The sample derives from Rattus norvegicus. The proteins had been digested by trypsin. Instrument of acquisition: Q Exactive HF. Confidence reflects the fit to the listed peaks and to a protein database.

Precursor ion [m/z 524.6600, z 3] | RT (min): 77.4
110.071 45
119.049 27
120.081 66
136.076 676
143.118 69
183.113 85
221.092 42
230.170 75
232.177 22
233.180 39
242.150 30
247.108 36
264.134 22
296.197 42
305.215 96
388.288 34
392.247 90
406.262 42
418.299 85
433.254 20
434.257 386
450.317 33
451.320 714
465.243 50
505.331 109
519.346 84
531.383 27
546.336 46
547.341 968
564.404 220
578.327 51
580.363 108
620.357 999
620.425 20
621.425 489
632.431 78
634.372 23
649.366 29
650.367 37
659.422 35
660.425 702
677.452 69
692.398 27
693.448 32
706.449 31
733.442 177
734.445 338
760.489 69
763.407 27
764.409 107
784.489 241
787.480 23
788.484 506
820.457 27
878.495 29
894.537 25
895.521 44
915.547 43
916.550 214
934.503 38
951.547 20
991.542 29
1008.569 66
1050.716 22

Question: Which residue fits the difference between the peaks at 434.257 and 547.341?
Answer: Taking the difference yields 113.084, in agreement with leucine or isoleucine (L/I), residue mass 113.084.

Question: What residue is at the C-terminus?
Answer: Residue: lysine (K).

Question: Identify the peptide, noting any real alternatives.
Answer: (tmtpro)-ELLQYGLK(tmtpro) 99%

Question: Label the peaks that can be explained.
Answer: immonium Y = 136.076, int YG = 221.092, int LQ = 242.150, whole tag = 305.215, a(1) = 406.262, b(1) = 434.257, y(1) = 451.320, a(2) = 519.346, b(2) = 547.341, y(2) = 564.404, y(3) = 621.425, a(3) = 632.431, b(3) = 660.425, a(4) = 760.489, y(4) = 784.489, b(4) = 788.484, y(5)-17 = 895.521, b(5) = 951.547, b(6)-17 = 991.542, b(6) = 1008.569